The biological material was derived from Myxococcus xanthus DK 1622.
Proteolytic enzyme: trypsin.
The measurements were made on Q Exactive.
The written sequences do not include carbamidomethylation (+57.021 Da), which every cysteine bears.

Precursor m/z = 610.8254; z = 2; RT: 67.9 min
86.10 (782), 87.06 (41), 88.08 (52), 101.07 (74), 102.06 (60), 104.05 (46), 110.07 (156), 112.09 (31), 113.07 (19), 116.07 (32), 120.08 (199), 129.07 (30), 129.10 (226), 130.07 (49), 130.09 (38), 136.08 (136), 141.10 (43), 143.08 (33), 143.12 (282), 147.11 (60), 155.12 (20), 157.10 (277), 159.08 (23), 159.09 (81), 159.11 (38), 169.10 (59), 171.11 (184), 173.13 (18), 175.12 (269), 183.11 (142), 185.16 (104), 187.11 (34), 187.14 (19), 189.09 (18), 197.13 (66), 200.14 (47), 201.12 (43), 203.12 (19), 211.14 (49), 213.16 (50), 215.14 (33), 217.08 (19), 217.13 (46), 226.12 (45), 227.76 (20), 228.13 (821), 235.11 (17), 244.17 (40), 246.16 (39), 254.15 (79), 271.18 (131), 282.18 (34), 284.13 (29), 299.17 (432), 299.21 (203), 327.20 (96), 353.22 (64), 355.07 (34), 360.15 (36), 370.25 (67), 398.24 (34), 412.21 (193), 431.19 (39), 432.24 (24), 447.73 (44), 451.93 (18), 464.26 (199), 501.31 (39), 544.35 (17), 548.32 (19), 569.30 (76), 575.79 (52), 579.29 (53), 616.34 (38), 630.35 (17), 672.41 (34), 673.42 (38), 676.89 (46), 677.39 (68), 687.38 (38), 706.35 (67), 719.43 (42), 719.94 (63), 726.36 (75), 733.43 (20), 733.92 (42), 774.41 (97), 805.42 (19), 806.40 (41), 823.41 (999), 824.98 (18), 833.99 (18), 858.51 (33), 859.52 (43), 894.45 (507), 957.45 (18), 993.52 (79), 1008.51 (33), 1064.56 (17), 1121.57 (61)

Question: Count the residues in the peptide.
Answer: Residues: 12.

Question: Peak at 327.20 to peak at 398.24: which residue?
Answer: With a residue mass of 71.04, alanine (A) matches the gap of 71.04.

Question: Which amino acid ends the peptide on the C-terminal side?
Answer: R, that is, arginine.

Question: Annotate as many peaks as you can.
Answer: 175.12 y1 +R | 246.16 y2 +A | 464.26 y4 +AF | 579.29 y5 +D | 726.36 y6 +F | 823.41 y7 +P | 412.21 y7²⁺ | 894.45 y8 +A | 447.73 y8²⁺ | 993.52 y9 +V | 1064.56 y10 +A | 1121.57 y11 +G | 157.10 b2 +VG | 228.13 b3 +A | 327.20 b4 +V | 398.24 b5 +A | 129.10 a2 | 200.14 a3 | 299.21 a4 | 370.25 a5 | 101.07 internal GA-CO | 129.07 internal GA | 141.10 internal AP-CO | 143.12 internal AV-CO | 169.10 internal AP | 171.11 internal AV | 299.17 internal GAVA | 360.15 internal PFD | 431.19 internal APFD | 112.09 imm R-NH3 | 120.08 imm F

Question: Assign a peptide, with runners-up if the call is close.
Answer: VGAVAPFDAFAR, 99%